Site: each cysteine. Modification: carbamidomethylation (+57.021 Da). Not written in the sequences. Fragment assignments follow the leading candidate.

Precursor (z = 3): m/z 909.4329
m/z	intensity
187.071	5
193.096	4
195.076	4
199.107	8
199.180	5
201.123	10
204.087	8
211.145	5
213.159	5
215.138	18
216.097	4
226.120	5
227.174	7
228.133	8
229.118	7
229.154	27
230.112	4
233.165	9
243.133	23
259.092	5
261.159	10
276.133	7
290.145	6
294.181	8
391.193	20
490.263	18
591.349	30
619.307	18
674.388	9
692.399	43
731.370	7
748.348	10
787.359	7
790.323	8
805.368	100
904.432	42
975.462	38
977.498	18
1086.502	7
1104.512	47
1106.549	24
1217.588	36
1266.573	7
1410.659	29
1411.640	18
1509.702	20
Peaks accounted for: y2 +DR (290.145), y3 +T (391.193), y4 +V (490.263), y5 +E (619.307), y6 +E (748.348), y7 +G (805.368), y8 +V (904.432), y9 +A (975.462), y10 +E (1104.512), y11 +I (1217.588), b2 +LP (211.145), b6 (591.349), b7 +T (692.399), b10 +PGM (977.498), b11 +E (1106.549), b12 +C (1266.573), b14 +SG (1410.659), b15 +V (1509.702), y7-H2O (787.359), y10-H2O (1086.502), b7-H2O (674.388), internal GE (187.071), internal TP (199.107), internal VT (201.123), internal VI (213.159), internal IE-CO (215.138), internal AVG (228.133), internal EV (229.118), internal IE (243.133), internal EE (259.092), internal PPV (294.181)
Leading candidate: LPSPPVTPGMECSGVIEAVGEEVTDR
Match confidence: 0.90
Mods: only the fixed ones | Elemental formula: C115H188N30O42S2 | Monoisotopic mass: 2725.2939 Da | Explained intensity: 83% | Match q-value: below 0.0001 | Source protein: Synaptic vesicle membrane protein VAT-1 homolog (vat1, Q8JFV8) | Residues whose order the peaks leave open: L1-P2, S3-V6, P8-M10, S13-G14, D25-R26

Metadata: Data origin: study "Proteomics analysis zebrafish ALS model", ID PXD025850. Sample: Danio rerio. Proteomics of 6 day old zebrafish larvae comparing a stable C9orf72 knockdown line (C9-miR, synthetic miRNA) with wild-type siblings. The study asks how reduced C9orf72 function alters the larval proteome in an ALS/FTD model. Sample details: material: whole larvae; time: 6 days post fertilization. Enzyme used for proteolysis: trypsin. The mass spectrometer was Q Exactive.